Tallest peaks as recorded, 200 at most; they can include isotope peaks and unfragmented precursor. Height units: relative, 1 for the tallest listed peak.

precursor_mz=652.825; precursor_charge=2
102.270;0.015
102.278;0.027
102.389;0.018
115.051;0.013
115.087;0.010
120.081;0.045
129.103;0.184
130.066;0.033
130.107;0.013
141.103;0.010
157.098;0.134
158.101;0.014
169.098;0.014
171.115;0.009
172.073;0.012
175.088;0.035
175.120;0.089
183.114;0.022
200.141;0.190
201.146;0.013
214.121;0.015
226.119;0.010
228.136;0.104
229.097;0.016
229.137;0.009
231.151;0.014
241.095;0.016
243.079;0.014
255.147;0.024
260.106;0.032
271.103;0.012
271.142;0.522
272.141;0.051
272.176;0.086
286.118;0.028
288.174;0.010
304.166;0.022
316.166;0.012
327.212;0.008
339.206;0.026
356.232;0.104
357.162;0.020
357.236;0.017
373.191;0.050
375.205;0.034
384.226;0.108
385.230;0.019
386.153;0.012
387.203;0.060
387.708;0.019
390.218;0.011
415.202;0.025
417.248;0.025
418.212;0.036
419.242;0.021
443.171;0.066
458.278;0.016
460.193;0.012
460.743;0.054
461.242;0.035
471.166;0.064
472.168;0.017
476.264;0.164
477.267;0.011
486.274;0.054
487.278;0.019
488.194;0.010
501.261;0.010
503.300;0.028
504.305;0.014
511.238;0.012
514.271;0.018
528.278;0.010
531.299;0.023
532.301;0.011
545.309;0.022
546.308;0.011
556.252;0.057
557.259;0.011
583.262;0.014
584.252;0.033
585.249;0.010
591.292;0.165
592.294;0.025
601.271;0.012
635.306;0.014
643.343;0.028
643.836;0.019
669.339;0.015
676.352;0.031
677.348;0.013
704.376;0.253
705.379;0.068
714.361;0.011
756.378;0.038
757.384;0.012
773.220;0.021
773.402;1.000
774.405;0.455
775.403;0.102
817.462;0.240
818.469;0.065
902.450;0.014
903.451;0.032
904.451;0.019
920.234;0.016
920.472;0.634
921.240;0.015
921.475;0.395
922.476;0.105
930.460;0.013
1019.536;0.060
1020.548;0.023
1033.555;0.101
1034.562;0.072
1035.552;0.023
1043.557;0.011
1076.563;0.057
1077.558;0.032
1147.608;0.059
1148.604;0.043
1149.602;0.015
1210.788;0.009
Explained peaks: y1 175.120; y2 272.176; y3 419.242; y4 476.264; y5 591.292; y6 704.376; y7 817.462; y8 1019.536; y9 1076.563; b2 115.051; b3 229.097; b4 286.118; b5 488.194; b6 601.271; b7 714.361; y2-NH3 255.147; y8-H2O++ 501.261; b5-NH3 471.166; b6-H2O 583.262; b6-NH3 584.252; a5 460.193; internal-GW[+15.9949]L 373.191; internal-GW[+15.9949]LL 486.274; imm(F) 120.081; b5-NH3 isotope 472.168; y4 isotope 477.267; internal-GW[+15.9949]LL isotope 487.278; y5 isotope 592.294; y6 isotope 705.379; y7 isotope 818.469; y8 isotope 1020.548; y9 isotope 1077.558
Best candidate: GGNGW[+15.9949]LLDGFPR
Certainty: 90%
PTMs: oxidation on W5
Monoisotopic mass: 1303.6309 Da
Explained intensity: 23%
Cleavages seen: 10 of 11
Observed mass: 1303.635 Da

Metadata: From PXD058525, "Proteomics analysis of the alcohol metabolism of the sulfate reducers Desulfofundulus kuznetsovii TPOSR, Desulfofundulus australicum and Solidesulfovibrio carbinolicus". Sample conditions: material: cells; genotype: wild type; treatment: electron donor: ethanol; dose: 20 mM; medium: sulfate basal medium with cobalt and vitamin B12; time: mid-exponential phase. Digestion of the proteins employed trypsin. The spectra come from Orbitrap Exploris 480, and fragmentation was by HCD.